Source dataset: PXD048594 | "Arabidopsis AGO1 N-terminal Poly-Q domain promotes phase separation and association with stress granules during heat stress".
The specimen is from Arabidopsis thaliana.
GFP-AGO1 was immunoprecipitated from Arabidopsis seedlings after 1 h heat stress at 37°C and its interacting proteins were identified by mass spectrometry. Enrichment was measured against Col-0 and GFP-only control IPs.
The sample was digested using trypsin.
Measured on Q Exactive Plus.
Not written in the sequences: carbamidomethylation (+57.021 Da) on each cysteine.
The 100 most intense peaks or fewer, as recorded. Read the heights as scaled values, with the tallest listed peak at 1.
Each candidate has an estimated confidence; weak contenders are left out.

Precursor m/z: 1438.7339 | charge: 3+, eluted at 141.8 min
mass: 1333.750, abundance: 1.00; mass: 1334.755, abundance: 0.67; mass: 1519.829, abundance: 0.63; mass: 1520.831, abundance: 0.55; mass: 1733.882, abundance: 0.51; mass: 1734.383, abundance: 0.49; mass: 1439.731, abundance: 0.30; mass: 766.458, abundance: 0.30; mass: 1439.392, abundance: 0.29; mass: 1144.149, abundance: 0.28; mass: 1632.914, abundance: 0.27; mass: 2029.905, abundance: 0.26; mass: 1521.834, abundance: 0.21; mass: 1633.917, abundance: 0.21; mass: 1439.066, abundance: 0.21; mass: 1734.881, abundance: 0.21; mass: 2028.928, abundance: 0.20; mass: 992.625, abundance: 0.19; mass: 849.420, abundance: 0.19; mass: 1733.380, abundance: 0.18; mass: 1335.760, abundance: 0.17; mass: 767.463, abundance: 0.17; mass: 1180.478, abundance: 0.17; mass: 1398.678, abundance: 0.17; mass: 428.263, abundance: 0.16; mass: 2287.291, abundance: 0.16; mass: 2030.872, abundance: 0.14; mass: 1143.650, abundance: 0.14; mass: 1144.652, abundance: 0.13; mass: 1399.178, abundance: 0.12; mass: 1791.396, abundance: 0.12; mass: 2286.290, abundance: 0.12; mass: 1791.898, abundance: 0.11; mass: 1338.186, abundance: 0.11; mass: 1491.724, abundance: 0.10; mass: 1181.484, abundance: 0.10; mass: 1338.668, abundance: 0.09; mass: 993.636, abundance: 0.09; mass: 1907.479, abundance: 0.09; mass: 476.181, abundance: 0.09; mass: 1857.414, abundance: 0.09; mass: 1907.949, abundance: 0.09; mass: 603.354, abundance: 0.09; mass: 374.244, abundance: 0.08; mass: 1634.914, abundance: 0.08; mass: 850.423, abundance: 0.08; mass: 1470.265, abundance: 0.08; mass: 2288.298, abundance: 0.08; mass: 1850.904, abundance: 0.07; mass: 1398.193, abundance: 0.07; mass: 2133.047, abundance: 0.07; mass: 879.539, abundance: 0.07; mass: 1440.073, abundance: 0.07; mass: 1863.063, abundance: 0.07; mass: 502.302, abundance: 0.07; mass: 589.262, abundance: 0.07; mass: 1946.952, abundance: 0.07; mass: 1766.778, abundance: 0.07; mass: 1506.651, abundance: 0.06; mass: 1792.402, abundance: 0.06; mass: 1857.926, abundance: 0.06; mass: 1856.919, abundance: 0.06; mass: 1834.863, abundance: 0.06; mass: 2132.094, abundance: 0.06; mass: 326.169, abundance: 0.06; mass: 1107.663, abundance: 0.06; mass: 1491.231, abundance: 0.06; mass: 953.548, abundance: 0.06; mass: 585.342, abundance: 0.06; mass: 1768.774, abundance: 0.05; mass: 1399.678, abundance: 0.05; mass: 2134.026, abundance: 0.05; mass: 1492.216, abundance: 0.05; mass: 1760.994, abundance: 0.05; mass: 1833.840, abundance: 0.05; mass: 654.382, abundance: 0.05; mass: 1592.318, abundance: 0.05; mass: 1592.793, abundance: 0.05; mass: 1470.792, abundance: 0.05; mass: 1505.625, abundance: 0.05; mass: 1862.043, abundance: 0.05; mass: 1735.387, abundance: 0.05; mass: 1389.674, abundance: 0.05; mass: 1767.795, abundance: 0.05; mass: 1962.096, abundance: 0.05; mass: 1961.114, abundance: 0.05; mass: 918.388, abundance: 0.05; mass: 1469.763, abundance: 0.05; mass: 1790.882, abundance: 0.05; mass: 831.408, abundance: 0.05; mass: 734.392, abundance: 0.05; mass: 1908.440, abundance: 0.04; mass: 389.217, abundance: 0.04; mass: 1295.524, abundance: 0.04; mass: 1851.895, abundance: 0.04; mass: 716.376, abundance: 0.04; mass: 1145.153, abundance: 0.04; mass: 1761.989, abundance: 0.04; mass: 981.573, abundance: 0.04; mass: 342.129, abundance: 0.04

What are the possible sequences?
LFIQTMDPADEDKFDFDPLDVTKIWPEDILPLQPVGR
Match probability: 99%

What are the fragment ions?
mz,ion
326.169,int. DPL
342.129,int. PED
374.244,b3
389.217,int. FIQ
428.263,y4
476.181,int. QTMD
502.302,b4
585.342,b5-H2O
603.354,b5
654.382,int. PLDVTK
716.376,b6-H2O
734.392,b6
766.458,y7
767.463,y7 isotope
831.408,b7-H2O
849.420,b7
850.423,b7 isotope
879.539,y8
992.625,y9
993.636,y9 isotope
1107.663,y10
1143.650,y20++
1144.149,y20++ isotope
1144.652,y20++ 2nd isotope
1145.153,y20++ 3rd isotope
1333.750,y12
1334.755,y12 isotope
1335.760,y12 2nd isotope
1389.674,b24-NH3++
1398.193,b24++
1469.763,y25++
1470.265,y25++ isotope
1491.231,b25++
1491.724,b25++ isotope
1492.216,b25++ 2nd isotope
1519.829,y13
1520.831,y13 isotope
1521.834,y13 2nd isotope
1632.914,y14
1633.917,y14 isotope
1634.914,y14 2nd isotope
1733.380,y30++
1733.882,y30++ isotope
1734.383,y30++ 2nd isotope
1734.881,y30++ 3rd isotope
1760.994,y15
1761.989,y15 isotope
1766.778,b15
1767.795,b15 isotope
1790.882,y31++
1791.396,y31++ isotope
1791.898,y31++ 2nd isotope
1792.402,y31++ 3rd isotope
1862.043,y16
1961.114,y17
2028.928,b17
2286.290,y20
2287.291,y20 isotope
2288.298,y20 2nd isotope

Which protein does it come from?
Catalase-3 (CAT3, Q42547), residues 269 to 305 (shared; other genes: 3).